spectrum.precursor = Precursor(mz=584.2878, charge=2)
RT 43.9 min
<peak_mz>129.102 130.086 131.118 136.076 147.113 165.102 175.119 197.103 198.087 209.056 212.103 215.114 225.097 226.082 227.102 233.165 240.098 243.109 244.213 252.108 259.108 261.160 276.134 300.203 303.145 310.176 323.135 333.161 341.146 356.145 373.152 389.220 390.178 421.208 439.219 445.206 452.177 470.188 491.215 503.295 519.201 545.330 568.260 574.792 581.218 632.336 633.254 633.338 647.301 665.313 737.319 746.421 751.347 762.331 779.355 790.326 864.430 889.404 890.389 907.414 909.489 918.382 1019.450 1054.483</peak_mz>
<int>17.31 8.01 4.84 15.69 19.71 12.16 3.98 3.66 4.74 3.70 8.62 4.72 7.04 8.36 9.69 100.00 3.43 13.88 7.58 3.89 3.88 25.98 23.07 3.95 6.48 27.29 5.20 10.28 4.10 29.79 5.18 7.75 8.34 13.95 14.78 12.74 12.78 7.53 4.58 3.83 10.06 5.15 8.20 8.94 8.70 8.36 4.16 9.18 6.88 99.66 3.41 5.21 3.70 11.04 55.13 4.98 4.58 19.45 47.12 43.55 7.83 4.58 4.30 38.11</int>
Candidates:
1. IFQNPEEYK | almost certain
Modifications: none; Chemical formula: C54H78N12O17; Mass error: +0.2 ppm; Intensity explained: 78%; Bond coverage: 8 of 8; Protein's organism: Entamoeba histolytica; Precursor neutral mass: 1166.561 Da; Stretches of unproven order: none
Annotation: 147.113 is y1, 310.176 is y2, 439.219 is y3, 568.260 is y4, 665.313 is y5, 333.161 is y5^2, 779.355 is y6, 390.178 is y6^2, 907.414 is y7, 1054.483 is y8, 261.160 is b2, 389.220 is b3, 129.102 is y1-H2O, 130.086 is y1-NH3, 421.208 is y3-H2O, 647.301 is y5-H2O, 762.331 is y6-NH3, 889.404 is y7-H2O, 890.389 is y7-NH3, 445.206 is y7-H2O^2, 233.165 is a2, 212.103 is int. NP, 215.114 is int. QN-CO, 227.102 is int. PE, 243.109 is int. QN, 276.134 is int. FQ, 323.135 is int. NPE-H2O, 341.146 is int. NPE, 356.145 is int. PEE, 470.188 is int. NPEE, 136.076 is immonium Y

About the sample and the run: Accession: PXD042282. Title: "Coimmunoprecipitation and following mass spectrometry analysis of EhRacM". The sample comes from Entamoeba histolytica HM-1:IMSS. The sample: strain: HM-1:IMSS; material: trophozoites; genotype: empty vector (pEhEx-HA mock); treatment: DSP crosslinking; medium: BIS medium; extract: anti-HA co-immunoprecipitation eluate. Proteins were proteolysed with trypsin. Instrument for these spectra: Orbitrap Fusion Lumos.